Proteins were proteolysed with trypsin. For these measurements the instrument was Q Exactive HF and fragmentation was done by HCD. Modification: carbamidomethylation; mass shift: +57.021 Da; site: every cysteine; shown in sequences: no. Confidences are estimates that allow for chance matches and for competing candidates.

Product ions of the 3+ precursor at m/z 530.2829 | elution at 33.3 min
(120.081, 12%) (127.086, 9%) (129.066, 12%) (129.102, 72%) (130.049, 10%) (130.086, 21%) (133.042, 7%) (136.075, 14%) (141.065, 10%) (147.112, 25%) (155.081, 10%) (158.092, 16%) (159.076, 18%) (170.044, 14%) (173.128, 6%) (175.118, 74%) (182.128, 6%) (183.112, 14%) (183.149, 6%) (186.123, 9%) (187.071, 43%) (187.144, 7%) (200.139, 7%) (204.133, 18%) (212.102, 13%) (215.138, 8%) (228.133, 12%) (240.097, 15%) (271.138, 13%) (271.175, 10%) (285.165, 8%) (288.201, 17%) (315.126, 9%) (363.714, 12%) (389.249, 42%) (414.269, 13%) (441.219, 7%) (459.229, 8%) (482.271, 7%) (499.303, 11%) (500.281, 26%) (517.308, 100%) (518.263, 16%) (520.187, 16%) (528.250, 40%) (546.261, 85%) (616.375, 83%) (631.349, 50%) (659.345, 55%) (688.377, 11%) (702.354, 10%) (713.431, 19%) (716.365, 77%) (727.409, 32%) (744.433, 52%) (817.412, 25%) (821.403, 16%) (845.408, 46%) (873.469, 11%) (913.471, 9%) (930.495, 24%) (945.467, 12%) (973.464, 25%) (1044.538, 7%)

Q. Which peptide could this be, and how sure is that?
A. RQSSSLGEQVQTLR (prob. 99%)

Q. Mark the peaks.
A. y1-NH3+ (158.092), internal GE-CO (159.076), y1+ (175.118), y3-H2O++ (186.123), internal GE (187.071), internal TL-CO (187.144), internal QV-CO (200.139), internal TL (215.138), internal QV (228.133), y2-NH3+ (271.175), b2+ (285.165), y2+ (288.201), internal GEQ (315.126), y6-H2O++ (363.714), y3+ (389.249), b4-H2O+ (441.219), b4+ (459.229), y4-NH3+ (500.281), y4+ (517.308), a5+ (518.263), b5-H2O+ (528.250), b5+ (546.261), y5+ (616.375), a6+ (631.349), b6+ (659.345), b7+ (716.365), y6-NH3+ (727.409), y6+ (744.433), a8+ (817.412), b8+ (845.408), y7+ (873.469), y8-NH3+ (913.471), y8+ (930.495), a9+ (945.467), b9+ (973.464)

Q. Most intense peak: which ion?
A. The ion y4+ accounts for m/z 517.308: the last 4 residues (QTLR), charge 1+.

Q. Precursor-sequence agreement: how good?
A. The m/z should be 530.2849 in theory, so the error is -3.8 ppm.

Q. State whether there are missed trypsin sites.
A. 1 found, after R1.

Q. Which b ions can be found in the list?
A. b2, b4, b5, b6, b7, b8 and b9.